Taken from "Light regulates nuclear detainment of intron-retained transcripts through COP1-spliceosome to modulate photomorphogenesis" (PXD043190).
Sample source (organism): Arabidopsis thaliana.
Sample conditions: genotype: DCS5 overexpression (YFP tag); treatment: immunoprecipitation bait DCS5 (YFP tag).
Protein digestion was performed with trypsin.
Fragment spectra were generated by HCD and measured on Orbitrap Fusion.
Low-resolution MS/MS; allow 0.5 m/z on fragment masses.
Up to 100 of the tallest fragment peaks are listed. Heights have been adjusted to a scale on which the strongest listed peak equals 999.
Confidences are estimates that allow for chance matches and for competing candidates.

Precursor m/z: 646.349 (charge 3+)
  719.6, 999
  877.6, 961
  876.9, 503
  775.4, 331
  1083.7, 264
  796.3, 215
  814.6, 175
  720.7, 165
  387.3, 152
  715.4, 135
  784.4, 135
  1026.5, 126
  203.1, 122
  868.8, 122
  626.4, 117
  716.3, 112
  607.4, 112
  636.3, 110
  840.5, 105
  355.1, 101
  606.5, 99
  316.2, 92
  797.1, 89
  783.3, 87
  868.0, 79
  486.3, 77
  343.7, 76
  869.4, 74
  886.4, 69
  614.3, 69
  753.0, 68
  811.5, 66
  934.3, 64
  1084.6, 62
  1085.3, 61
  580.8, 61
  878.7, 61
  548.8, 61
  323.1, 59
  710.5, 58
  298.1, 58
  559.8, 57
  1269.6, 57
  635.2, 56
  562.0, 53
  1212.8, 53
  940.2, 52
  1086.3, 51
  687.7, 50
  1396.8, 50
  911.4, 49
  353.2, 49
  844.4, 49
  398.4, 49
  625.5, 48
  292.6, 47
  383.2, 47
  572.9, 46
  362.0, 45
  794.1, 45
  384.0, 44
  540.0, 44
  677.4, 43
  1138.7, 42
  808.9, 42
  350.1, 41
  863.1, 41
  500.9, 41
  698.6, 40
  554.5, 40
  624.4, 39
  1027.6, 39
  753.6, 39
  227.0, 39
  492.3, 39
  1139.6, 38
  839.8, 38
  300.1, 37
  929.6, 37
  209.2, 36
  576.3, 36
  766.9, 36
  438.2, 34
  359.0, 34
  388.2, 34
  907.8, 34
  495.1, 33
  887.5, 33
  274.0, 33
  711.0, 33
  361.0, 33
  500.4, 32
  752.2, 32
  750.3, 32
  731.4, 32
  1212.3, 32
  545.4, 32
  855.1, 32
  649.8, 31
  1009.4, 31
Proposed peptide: ALGEEPEKGPDVTQVLVR (high)
PTMs: none
Backbone bonds with an ion: 12 of 17
Neutral mass: 1936.025 Da
Specificity: one end was not made by the enzyme
Identified fragments:
387.3  y3 +LVR
486.3  y4 +V
614.3  y5 +Q
715.4  y6 +T
814.6  y7 +V
929.6  y8 +D
1026.5  y9 +P
1083.7  y10 +G
606.5  y11 2+ +K
719.6  y13 2+ +PE
784.4  y14 2+ +E
876.9  y16 2+ +GE
500.4  b5
353.2  b4-H2O
388.2  y3 M+1
1027.6  y9 M+1
1084.6  y10 M+1